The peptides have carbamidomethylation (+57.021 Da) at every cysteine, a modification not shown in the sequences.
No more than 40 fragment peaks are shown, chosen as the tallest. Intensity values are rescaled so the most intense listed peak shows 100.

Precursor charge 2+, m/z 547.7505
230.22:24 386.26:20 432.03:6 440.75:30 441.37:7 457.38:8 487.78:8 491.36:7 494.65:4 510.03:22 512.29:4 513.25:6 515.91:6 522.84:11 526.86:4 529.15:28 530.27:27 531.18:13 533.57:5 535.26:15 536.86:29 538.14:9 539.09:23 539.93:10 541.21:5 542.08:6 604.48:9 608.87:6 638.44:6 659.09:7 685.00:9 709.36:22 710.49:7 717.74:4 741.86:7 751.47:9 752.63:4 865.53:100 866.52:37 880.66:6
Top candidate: DVEM[Oxidation]FARPN (99%)
Modified residues: oxidation on M4
Chemical formula: C46H71N13O16S
Calculated mass: 1093.4862 Da
Error: +0.2 ppm
Intensity explained: 54%
Neutral mass: 1093.486 Da
Specificity: one end was not made by the enzyme
Annotated peaks:
m/z 230.22: y2
m/z 386.26: y3
m/z 440.75: y7^2
m/z 457.38: y4
m/z 491.36: b4
m/z 539.09: prec-H2O^2
m/z 604.48: y5
m/z 638.44: b5
m/z 709.36: b6
m/z 710.49: b6 13C
m/z 751.47: y6
m/z 752.63: y6 13C
m/z 865.53: b7
m/z 866.52: b7 13C

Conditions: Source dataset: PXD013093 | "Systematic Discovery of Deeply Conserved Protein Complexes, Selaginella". The sample derives from Selaginella moellendorffii. The sample: run type: fraction series; material: green tissue; extract: native protein extract, size exclusion chromatography; fraction: SEC fraction 33. Protease used: trypsin. Tandem mass spectra were obtained on Orbitrap Fusion Lumos. Fragment m/z values are accurate only to about 0.5.